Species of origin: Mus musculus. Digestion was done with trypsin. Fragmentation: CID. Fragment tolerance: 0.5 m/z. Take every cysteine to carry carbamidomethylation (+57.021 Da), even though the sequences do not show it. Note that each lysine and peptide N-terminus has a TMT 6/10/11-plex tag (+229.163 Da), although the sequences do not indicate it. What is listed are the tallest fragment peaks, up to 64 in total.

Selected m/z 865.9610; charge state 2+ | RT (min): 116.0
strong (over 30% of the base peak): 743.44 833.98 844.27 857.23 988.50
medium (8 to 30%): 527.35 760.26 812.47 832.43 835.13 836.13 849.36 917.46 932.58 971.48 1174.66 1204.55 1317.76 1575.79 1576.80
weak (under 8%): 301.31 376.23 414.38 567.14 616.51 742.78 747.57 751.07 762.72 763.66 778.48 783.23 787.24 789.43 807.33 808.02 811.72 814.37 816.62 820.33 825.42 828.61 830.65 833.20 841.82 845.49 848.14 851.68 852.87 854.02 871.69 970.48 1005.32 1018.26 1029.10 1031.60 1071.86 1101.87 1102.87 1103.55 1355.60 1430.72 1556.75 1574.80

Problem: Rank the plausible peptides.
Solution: AILTDQPMVCTPR
Probability: 99%

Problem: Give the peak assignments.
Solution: b1 = 301.31, b2 = 414.38, b3 = 527.35, b5 = 743.44, precursor-H2O^2 = 857.23, y8-H2O = 970.48, y8-NH3 = 971.48, y8 = 988.50, y9 = 1103.55, y10 = 1204.55, y11 = 1317.76, y12 = 1430.72, b12 = 1556.75

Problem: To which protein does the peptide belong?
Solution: Retinol dehydrogenase 10 (Rdh10, Q8VCH7), residues 279 to 291.

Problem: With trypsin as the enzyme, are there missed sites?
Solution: No, none.

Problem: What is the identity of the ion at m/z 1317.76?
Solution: mz=1317.76; ion=y11; description=the last 11 residues (LTDQPMVCTPR), charge 1+